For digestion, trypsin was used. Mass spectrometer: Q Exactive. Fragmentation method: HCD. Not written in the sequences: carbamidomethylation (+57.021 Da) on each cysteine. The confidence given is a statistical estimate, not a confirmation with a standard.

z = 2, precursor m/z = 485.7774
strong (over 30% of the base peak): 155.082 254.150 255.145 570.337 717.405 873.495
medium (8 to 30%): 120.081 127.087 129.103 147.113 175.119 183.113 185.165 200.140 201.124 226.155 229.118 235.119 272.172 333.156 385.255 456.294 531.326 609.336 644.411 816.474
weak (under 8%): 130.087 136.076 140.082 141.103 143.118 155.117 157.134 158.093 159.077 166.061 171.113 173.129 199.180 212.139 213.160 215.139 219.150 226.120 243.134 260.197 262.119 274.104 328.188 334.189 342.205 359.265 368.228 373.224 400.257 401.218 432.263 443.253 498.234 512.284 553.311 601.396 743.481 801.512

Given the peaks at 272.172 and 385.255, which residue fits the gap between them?
With a residue mass of 113.084, leucine or isoleucine (L/I) matches the gap of 113.083.

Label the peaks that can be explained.
175.119 -> y1, 272.172 -> y2, 385.255 -> y3, 456.294 -> y4, 570.337 -> y5, 717.405 -> y6, 816.474 -> y7, 873.495 -> y8, 155.082 -> b2, 254.150 -> b3, 401.218 -> b4, 158.093 -> y1-NH3, 255.145 -> y2-NH3, 368.228 -> y3-NH3, 553.311 -> y5-NH3, 498.234 -> b5-NH3, 127.087 -> a2, 226.155 -> a3, 373.224 -> a4, 262.119 -> internal-FN, 333.156 -> internal-FNA, 120.081 -> immonium F

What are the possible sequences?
{"PGVFNALPR": "99%"}

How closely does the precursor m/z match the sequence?
The calculated value is m/z 485.7771, and the resulting error is +0.7 ppm.